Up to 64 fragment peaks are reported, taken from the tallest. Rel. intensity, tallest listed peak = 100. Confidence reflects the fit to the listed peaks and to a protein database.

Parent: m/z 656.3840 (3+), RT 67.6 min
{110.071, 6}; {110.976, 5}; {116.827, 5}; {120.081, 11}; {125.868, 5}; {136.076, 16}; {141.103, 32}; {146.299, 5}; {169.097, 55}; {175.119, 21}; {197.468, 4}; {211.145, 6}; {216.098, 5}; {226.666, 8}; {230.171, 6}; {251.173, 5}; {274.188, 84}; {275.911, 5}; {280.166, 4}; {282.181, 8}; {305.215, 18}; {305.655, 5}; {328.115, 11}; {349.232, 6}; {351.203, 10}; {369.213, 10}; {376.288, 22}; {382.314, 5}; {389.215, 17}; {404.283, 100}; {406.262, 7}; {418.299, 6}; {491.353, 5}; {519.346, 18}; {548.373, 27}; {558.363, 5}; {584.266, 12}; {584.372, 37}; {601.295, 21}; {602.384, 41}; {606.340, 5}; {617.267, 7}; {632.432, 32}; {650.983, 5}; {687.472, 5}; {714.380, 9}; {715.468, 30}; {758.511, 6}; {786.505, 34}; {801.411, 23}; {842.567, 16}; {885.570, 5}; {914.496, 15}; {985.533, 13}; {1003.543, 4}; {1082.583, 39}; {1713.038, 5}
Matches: {"(tmtpro)-VPTLAVPAISLPDDVR": "almost certain, 99%"}
Precursor error: -6.2 ppm
Matched intensity: 72%
Backbone bonds with an ion: 13 of 15
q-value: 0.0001
Measured neutral mass: 1966.130 Da
Residues the ladder does not order: P2-T3, P12-D13
Interpreted peaks:
mz,ion
141.10,internal PA-CO
169.10,internal PA
175.12,y1
211.15,internal LP
274.19,y2
282.18,internal PAI
305.22,tag ion
328.12,internal PDD
369.21,internal PAIS
376.29,a1
389.22,y3
404.28,b1
584.27,y5-NH3
584.37,b3-H2O
601.30,y5
602.38,b3
687.47,a4
714.38,y6
715.47,b4
758.51,a5
786.51,b5
801.41,y7
885.57,b6
914.50,y8
985.53,y9
1082.58,y10

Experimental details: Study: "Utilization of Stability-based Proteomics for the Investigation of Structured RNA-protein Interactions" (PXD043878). Sample source (organism): Homo sapiens. Recorded for this sample: strain: LNCaP; material: nuclear lysate. Proteins were digested with trypsin. Fragment spectra were generated by HCD and measured on Orbitrap Exploris 480.